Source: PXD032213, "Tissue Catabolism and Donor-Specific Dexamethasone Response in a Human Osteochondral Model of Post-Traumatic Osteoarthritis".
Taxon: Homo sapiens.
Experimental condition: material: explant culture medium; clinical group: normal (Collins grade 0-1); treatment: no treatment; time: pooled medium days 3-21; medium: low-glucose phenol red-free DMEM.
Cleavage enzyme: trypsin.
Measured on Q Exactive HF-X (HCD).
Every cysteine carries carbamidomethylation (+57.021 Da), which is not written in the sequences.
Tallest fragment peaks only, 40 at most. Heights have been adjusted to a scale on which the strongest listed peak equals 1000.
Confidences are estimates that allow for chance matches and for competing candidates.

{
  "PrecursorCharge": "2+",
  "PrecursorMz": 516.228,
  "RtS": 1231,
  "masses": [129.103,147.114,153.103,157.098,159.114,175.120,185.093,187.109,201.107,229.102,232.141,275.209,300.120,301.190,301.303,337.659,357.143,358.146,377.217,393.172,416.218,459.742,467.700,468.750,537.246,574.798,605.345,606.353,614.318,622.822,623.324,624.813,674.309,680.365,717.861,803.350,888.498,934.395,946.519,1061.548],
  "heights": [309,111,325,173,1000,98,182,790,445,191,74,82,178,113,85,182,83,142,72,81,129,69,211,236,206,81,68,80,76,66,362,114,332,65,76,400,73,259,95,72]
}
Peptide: PMEHCTTR
P(correct): 99%
Alternatives: none
Formula: C40H66N14O14S2
Calculated monoisotopic mass: 1030.4324 Da
Matched intensity: 34%
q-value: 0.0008
Protein's organism: Homo sapiens
Observed mass: 1030.441 Da
Specificity: one end was not made by the enzyme
Interpreted peaks: 175.120 (y1), 201.107 (a2), 229.102 (b2), 337.659 (y5++), 358.146 (b3), 377.217 (y3), 393.172 (y6-H2O++), 467.700 (y7++), 537.246 (y4), 674.309 (y5), 803.350 (y6), 934.395 (y7)